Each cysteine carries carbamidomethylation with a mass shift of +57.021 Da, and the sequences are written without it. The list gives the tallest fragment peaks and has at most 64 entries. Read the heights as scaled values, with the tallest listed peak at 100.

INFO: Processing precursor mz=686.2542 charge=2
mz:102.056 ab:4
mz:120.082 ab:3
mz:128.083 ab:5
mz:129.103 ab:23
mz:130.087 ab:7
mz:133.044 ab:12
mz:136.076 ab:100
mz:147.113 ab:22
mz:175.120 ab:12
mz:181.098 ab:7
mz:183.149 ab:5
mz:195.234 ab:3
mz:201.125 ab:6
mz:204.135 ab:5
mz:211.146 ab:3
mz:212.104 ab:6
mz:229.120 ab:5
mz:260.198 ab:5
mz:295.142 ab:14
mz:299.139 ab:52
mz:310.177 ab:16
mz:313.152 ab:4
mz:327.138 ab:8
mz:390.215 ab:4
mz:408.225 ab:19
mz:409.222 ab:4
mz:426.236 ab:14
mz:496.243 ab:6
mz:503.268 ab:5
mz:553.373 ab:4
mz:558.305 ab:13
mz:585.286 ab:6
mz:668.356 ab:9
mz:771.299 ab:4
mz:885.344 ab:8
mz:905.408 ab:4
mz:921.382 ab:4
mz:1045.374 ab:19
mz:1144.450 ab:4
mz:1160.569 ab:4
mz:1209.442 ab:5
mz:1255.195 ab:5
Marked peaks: 147.11 (y1 +K) | 310.18 (y2 +Y) | 496.24 (y4 +AD) | 771.30 (y6 +CD) | 885.34 (y7 +N) | 1045.37 (y8 +C) | 327.14 (b2 +YY) | 129.10 (y1-H2O) | 130.09 (y1-NH3) | 299.14 (a2) | 133.04 (C(cam) immonium) | 136.08 (Y immonium)
First choice: YYCNCDADYK 99%
Mods: only the fixed ones
Elemental formula: C58H78N14O21S2
Error: +2.3 ppm
From protein: Contactin-associated protein-like 2 (Cntnap2, Q9CPW0)
Taxon: Mus musculus
Neutral mass: 1370.494 Da
Order taken from the database: C5-D6, A7-D8

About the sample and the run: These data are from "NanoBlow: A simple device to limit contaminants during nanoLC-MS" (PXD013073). The biological material was derived from Mus musculus. Sample conditions: material: brain tryptic digest; dose: 100 ng peptide injected. Protease for the digest: trypsin. Mass spectrometer Q Exactive, fragmentation HCD.